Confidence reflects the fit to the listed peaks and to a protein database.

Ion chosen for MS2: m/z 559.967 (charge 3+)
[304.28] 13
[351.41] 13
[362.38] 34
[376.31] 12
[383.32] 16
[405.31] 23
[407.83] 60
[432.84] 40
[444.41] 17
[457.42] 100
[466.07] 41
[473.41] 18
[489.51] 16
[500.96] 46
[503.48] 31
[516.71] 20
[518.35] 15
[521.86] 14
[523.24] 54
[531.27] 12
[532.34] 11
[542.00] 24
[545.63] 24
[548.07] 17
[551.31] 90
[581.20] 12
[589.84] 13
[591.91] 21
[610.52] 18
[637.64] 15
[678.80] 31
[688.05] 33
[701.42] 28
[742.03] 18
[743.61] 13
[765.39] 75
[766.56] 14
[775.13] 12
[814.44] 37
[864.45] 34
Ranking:
1. [+229.1629]-TIPC[+57.0215]IVSC[+57.0215]LTER	0.99
Mods: a TMT 6/10/11-plex tag on the N-terminus, carbamidomethylation on C4 and carbamidomethylation on C8 | Theoretical neutral mass: 1676.8793 Da | Bonds covered: 8 of 11 | Measured neutral mass: 1676.879 Da | Order taken from the database: T1-I2, P3-C4, E11-R12
Annotated peaks: y2+ at 304.28, y3+ at 405.31, y4+ at 518.35, y6+ at 765.39, y6++ at 383.32, y7+ at 864.45, y7++ at 432.84, y8++ at 489.51, b2+ at 444.41, b4+ at 701.42, b5+ at 814.44, b6++ at 457.42, b7++ at 500.96, b8++ at 581.20, b9++ at 637.64, b10++ at 688.05, b11-H2O++ at 743.61, y6+ isotope at 766.56

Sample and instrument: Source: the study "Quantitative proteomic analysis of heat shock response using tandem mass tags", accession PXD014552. Material from Saccharomyces cerevisiae was analysed. Sample details: run type: fraction series; method: TMT 2-plex, multinotch SPS-MS3, Orbitrap Fusion; fraction: super-fraction 11. The fragment scans are low resolution (about ±0.5 m/z).